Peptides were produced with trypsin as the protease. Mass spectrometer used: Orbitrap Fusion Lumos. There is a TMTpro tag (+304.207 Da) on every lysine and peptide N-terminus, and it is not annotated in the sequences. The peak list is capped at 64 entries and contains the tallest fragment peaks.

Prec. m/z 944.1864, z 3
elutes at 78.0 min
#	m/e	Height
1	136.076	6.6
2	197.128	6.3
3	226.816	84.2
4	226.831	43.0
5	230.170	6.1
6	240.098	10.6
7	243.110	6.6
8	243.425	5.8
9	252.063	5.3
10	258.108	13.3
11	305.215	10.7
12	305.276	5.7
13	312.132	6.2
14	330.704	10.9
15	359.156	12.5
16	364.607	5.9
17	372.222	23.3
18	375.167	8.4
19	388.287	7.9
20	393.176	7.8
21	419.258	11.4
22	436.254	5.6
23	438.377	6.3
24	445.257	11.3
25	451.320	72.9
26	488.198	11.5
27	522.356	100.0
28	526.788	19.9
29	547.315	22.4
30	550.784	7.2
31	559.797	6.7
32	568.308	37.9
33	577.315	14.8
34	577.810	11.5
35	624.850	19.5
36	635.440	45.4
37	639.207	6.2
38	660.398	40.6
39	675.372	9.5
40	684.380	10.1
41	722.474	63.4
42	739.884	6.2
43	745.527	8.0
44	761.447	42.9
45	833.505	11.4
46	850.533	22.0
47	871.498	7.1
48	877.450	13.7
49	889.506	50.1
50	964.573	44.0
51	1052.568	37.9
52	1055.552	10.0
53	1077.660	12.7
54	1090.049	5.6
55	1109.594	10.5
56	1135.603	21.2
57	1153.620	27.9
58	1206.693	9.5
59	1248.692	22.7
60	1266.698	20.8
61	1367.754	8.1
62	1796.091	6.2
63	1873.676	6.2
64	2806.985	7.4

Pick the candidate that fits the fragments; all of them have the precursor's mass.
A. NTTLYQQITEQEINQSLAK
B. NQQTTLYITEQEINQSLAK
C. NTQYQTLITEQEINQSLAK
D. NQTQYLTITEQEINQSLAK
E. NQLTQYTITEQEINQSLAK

Answer: E
Series b and y, matched ions: 12 for A, 14 for B, 12 for C, 14 for D and 17 for E.

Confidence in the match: 0.99
Identified fragments:
y1	451.320
y2	522.356
y3	635.440
y4	722.474
y5	850.533
y6	964.573
y7	1077.660
y8	1206.693
b1	419.258
b2	547.315
b3	660.398
b4	761.447
b5	889.506
b6	1052.568
b7	1153.620
b8	1266.698
b9	1367.754
y5-NH3	833.505
b5-H2O	871.498
b7-H2O	1135.603
b8-H2O	1248.692
internal EQ-H2O	240.098
internal NQ	243.110
internal EQ	258.108
internal TEQ	359.156
internal TQY-H2O	375.167
internal TQY	393.176
internal TEQE	488.198
Imm-Y	136.076
whole tag	305.215